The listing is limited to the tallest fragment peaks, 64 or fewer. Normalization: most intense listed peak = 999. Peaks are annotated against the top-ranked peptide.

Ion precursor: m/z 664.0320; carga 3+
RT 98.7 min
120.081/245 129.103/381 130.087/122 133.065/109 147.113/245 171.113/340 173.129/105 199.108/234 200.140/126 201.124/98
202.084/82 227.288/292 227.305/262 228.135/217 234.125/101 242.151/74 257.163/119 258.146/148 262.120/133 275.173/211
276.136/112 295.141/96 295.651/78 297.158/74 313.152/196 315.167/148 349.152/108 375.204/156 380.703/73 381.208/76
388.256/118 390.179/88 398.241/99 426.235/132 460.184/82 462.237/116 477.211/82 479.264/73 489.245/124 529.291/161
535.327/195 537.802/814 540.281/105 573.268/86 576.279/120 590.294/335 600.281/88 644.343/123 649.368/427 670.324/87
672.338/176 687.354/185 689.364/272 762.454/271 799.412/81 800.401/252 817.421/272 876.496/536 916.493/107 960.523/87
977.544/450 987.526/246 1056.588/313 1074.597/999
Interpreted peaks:
147.113 y1 +K
275.173 y2 +Q
388.256 y3 +L
535.327 y4 +F
649.368 y5 +N
762.454 y6 +I
876.496 y7 +N
977.544 y8 +T
1074.597 y9 +P
537.802 y9++
201.124 b2 +LS
315.167 b3 +N
462.237 b4 +F
590.294 b5 +Q
689.364 b6 +V
817.421 b8 +AG
916.493 b9 +V
129.103 y1-H2O
130.087 y1-NH3
257.163 y2-H2O
258.146 y2-NH3
960.523 y8-NH3
1056.588 y9-H2O
529.291 y9-NH3++
297.158 b3-H2O
573.268 b5-NH3
672.338 b6-NH3
799.412 b8-H2O
800.401 b8-NH3
173.129 a2
171.113 internal VA
199.108 internal PT
200.140 internal QV-CO
202.084 internal SN
228.135 internal QV
234.125 internal NF-CO
242.151 internal LQ
262.120 internal NF
276.136 internal FQ
295.141 internal PTN-H2O
313.152 internal PTN
349.152 internal SNF
375.204 internal FQV
390.179 internal NFQ
426.235 internal PTNI
477.211 internal SNFQ
489.245 internal NFQV
540.281 internal PTNIN
120.081 immonium F
Peptide: LSNFQVAGVPTNINFLQK
Certainty: 0.99
Modified residues: none; Chemical formula: C91H144N24O26; Mass error: +2.9 ppm; Intensity explained: 84%; Termini: one end was not made by the enzyme

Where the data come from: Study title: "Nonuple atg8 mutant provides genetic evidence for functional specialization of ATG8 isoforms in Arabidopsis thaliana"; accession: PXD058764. Species of origin: Arabidopsis thaliana. Digestion enzyme: trypsin. The instrument was Orbitrap Exploris 480, and the fragmentation method was HCD.